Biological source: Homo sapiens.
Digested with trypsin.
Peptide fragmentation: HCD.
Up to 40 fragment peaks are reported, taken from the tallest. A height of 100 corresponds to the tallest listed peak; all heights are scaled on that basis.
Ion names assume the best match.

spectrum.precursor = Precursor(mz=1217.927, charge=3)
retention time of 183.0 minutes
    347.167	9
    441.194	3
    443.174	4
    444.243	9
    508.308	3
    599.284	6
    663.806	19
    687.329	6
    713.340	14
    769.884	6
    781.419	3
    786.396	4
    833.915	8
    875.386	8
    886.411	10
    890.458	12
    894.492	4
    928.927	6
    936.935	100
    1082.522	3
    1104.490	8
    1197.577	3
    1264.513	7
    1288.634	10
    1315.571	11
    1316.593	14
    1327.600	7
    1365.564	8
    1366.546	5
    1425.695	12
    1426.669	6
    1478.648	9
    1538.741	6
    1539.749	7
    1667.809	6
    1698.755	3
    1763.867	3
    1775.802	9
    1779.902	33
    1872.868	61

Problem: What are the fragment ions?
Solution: y3+ = 347.167, y10+ = 1104.490, y11+ = 1264.513, y12+ = 1365.564, y13+ = 1478.648, y16+ = 1775.802, y17+ = 1872.868, y17++ = 936.935, b4+ = 444.243, b8+ = 886.411, b10+ = 1082.522, b11+ = 1197.577, b11++ = 599.284, b12++ = 663.806, b13+ = 1425.695, b13++ = 713.340, b14+ = 1538.741, b14++ = 769.884, b15++ = 833.915, b16+ = 1779.902, b16++ = 890.458, b28++ = 1539.749, PSEE internal = 443.174

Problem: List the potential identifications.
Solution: KSLDPSEEPVDEVLQIPPSLLTC[Carbamidomethyl]GGC[Carbamidomethyl]QQNIGDR
Estimated probability: 99%
Runners-up: none

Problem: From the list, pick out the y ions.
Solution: y3, y10, y11, y12, y13, y16 and y17.

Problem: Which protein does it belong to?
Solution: Rhombotin-2 (LMO2, P25791), residues 8 to 40.